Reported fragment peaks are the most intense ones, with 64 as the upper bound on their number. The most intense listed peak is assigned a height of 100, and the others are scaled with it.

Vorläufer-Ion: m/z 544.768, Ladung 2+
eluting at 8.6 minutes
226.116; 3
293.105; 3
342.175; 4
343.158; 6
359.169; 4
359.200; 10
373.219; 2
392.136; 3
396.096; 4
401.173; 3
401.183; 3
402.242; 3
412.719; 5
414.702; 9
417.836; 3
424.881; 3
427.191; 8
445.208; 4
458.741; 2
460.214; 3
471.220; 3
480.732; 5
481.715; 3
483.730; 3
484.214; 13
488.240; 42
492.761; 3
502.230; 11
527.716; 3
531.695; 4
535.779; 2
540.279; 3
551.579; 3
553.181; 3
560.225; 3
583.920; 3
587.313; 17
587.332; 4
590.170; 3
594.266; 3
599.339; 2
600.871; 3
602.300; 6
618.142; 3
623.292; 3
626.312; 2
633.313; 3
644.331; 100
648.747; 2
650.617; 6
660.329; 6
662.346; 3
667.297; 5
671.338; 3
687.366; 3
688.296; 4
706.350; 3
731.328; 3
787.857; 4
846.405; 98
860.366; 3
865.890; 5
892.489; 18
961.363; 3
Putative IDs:
- EIW[Oxidation]GVEPSR, high
Share of listed intensity explained: 64%
Observed mass: 1087.521 Da
Order taken from the database: E1-I2, P7-R9
Fragment annotation: 644.331 is y6 | 846.405 is y7 | 488.240 is y4 | 587.313 is y5 | 484.214 is b4-H2O | 502.230 is b4 | 359.200 is y3 | 414.702 is y7-H2O^2+ | 427.191 is b3-H2O | 359.169 is internal-W[Oxidation]GV | 445.208 is b3 | 342.175 is y3-NH3 | 471.220 is y4-NH3 | 626.312 is y6-H2O

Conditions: The sample material stems from Homo sapiens. The protease used was trypsin. Note that the data were acquired on timsTOF Pro with CID fragmentation.